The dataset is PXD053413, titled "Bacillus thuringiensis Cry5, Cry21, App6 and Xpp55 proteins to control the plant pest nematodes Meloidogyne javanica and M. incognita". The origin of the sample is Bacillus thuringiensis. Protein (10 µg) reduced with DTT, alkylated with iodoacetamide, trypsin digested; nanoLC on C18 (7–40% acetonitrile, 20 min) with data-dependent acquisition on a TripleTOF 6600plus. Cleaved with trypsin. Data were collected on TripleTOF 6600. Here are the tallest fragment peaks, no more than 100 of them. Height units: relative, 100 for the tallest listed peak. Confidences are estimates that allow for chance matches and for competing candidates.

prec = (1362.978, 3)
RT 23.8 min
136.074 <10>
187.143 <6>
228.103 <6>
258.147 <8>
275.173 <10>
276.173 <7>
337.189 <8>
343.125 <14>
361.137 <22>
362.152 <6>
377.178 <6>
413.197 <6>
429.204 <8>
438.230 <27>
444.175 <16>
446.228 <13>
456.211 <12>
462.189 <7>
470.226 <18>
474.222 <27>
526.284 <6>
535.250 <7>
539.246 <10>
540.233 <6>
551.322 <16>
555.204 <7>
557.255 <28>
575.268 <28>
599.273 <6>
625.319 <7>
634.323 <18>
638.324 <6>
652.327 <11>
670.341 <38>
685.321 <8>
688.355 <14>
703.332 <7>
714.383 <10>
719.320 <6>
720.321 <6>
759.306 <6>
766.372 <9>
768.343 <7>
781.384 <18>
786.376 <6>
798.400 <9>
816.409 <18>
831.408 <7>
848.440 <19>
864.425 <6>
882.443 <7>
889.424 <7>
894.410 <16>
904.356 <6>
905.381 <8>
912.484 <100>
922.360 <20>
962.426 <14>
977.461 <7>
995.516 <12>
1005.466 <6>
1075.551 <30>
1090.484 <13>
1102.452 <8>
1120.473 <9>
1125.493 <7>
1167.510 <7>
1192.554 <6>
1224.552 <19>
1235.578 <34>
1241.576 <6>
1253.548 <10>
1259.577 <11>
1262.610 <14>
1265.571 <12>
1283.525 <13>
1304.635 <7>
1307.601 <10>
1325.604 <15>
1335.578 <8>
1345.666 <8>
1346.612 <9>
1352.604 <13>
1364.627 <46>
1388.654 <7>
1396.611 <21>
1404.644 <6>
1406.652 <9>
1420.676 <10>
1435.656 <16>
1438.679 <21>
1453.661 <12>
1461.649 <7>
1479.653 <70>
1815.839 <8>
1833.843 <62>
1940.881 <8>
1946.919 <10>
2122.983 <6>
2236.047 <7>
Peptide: GSTDITIQGGDDVFKENYVTLPGTVDEC(+57.02)YPTYLYQK
Match confidence: 0.99
Monoisotopic mass: 4085.9092 Da | Share of listed intensity explained: 58% | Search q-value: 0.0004 | Neutral mass: 4085.912 Da | Stretches of unproven order: G1-D4, G9-V13, K15-N17, V19-T20, P22-V25, P30-T31, Q35-K36
Marked peaks:
912.484  y7
1479.653  y11
1833.843  y15
1364.627  y10
670.341  b7-H2O
1235.578  y9
1075.551  y8
575.268  b6
557.255  b6-H2O
474.222  b5
438.230  y3
361.137  b4
816.409  b8
470.226  int PGTVD
551.322  y4
962.426  b18-NH3++
343.125  b4-H2O
688.355  b7
446.228  a5
456.211  b5-H2O
1259.577  b13
1946.919  y16
275.173  y2
714.383  y5
136.074  Y immonium
1406.652  b14
798.400  b8-H2O
1346.612  y10-H2O
1815.839  y15-H2O
258.147  y2-NH3
1940.881  b18
1304.635  b25++
1461.649  y11-H2O
1388.654  b14-H2O
276.173  int FK
889.424  b17++
535.250  int KENY
638.324  int PTYLY
2122.983  b20-H2O
1241.576  b13-H2O
599.273  int PGTVDE